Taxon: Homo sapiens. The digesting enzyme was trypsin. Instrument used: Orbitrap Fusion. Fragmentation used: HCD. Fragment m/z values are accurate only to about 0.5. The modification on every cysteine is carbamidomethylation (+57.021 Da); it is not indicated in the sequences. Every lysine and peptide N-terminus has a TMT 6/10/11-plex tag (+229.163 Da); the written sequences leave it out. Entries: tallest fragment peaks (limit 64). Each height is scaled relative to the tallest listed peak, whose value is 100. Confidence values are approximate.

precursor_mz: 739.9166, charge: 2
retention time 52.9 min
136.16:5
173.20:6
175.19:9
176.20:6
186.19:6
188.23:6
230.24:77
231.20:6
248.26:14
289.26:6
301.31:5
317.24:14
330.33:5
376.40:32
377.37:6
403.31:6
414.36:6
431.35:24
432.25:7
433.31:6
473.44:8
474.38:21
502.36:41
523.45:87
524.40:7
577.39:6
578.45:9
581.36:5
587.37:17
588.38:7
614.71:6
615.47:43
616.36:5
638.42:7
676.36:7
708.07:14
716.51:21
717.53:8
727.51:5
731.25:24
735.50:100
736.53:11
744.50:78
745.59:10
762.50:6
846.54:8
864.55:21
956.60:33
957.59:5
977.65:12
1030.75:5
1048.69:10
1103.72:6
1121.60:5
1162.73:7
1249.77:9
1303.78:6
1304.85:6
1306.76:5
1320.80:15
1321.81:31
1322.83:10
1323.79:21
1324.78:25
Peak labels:
289.26  a1
317.24  b1
376.40  y1
377.37  y1 13C
403.31  a2
414.36  b2-NH3
431.35  b2
432.25  b2 13C
474.38  a3
502.36  b3
523.45  y2
524.40  y2 13C
587.37  a4
615.47  b4
616.36  b4 13C
638.42  y3
716.51  a5
727.51  b5-NH3
731.25  precursor-H2O(2+)
735.50  y4
736.53  y4 13C
744.50  b5
745.59  b5 13C
846.54  y5-H2O
864.55  y5
956.60  b7
957.59  b7 13C
977.65  y6
1030.75  y7-H2O
1048.69  y7
1103.72  b8
1162.73  y8
Possible peptides:
#1 SNALEPDFK (confidence 99%)
Elemental formula: C61[13C]8H109N13[15N]2O20 | Error: +0.3 ppm | Intensity explained: 66% | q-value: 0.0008 | Organism: Homo sapiens | Cleavage: one end was not made by the enzyme